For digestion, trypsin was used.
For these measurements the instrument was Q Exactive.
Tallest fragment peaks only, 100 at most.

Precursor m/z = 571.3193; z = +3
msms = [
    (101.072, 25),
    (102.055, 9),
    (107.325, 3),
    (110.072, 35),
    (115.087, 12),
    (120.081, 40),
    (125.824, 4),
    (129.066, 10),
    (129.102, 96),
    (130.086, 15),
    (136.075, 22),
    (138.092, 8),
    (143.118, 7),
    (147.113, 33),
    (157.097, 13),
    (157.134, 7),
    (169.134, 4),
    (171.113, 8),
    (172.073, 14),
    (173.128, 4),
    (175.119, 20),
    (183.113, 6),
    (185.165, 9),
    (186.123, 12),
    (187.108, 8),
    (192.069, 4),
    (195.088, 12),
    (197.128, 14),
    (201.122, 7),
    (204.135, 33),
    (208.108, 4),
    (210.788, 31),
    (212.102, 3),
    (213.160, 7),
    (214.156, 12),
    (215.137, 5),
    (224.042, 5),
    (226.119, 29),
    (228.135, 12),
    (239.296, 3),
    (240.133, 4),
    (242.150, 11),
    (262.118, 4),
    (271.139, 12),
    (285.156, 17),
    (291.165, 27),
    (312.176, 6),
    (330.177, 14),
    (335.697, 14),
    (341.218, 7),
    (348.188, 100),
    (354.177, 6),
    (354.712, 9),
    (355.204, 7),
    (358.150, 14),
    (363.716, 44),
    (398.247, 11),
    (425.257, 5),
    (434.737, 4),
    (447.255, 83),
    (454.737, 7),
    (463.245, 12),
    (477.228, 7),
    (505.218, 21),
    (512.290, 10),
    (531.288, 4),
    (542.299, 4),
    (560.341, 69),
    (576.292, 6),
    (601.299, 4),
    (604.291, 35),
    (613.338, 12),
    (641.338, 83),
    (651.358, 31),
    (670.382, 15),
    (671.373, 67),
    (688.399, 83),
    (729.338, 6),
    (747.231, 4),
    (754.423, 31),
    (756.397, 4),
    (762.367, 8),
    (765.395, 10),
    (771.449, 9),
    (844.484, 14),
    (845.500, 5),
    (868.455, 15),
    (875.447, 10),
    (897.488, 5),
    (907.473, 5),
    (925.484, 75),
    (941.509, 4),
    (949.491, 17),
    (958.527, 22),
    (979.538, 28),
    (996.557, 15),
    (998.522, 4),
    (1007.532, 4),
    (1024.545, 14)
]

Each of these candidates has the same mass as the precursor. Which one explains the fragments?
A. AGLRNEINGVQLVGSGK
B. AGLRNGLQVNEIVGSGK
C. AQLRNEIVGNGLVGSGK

A

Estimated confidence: confident
Interpreted peaks: a2 = 101.072 | E immonium = 102.055 | b2 = 129.066 | y1-18 = 129.102 | y1-17 = 130.086 | internal GL-28 = 143.118 | y1 = 147.113 | internal GV = 157.097 | internal GL = 171.113 | internal NG = 172.073 | internal LV-28 = 185.165 | y2-18 = 186.123 | y2-17 = 187.108 | y2 = 204.135 | internal LV = 213.160 | a3 = 214.156 | internal IN = 228.135 | b3 = 242.150 | internal NGV = 271.139 | internal ING = 285.156 | y3 = 291.165 | y4-18 = 330.177 | y7-18(2+) = 335.697 | internal VQL = 341.218 | y4 = 348.188 | b4 = 398.247 | b8(2+) = 434.737 | y5 = 447.255 | b9-17(2+) = 454.737 | b9(2+) = 463.245 | b5 = 512.290 | y6 = 560.341 | a6 = 613.338 | b6 = 641.338 | y7-18 = 670.382 | y7-17 = 671.373 | y7 = 688.399 | b7 = 754.423 | y9 = 844.484 | b8 = 868.455 | a9 = 897.488 | b9-18 = 907.473 | b9 = 925.484 | y10-17 = 941.509 | y10 = 958.527 | a10 = 996.557 | b10-17 = 1007.532 | b10 = 1024.545